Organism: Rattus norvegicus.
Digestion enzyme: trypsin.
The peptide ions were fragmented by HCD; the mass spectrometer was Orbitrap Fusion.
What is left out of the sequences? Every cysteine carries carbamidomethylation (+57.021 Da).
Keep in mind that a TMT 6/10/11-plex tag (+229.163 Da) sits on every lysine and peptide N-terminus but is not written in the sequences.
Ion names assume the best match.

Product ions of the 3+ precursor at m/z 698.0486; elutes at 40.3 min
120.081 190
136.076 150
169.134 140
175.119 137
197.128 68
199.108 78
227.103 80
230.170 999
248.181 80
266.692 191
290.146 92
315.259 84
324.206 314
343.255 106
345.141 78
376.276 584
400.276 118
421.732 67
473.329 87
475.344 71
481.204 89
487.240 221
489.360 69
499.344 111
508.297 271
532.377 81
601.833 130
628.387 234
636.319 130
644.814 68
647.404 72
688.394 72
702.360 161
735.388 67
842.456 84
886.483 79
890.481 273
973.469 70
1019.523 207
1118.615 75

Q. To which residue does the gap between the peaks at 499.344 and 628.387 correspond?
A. A residue mass of 129.043, that of glutamate (E), matches the observed gap of 129.043.

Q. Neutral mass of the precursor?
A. 2091.124 Da, i.e. (m/z − 1.00728) × 3.

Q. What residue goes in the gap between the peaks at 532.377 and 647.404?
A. A residue mass of 115.027, that of aspartate (D), matches the observed gap of 115.027.

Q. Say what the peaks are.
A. {"376.276": "y(1)", "532.377": "y(2)", "266.692": "y(2)^2", "647.404": "y(3)", "324.206": "y(3)^2", "601.833": "y(8)^2", "343.255": "b(1)", "400.276": "b(2)", "499.344": "b(3)", "628.387": "b(4)", "890.481": "b(6)", "1019.523": "b(7)", "842.456": "y(5)-NH3", "421.732": "y(5)-NH3^2", "315.259": "a(1)", "199.108": "internal-TP", "120.081": "F immonium", "230.170": "cleaved tag"}

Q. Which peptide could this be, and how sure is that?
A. LGVEFDEITPDDRK (confidence 0.99)

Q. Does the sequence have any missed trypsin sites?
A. 1 skipped, after R13.

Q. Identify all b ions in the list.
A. b1, b2, b3, b4, b6 and b7.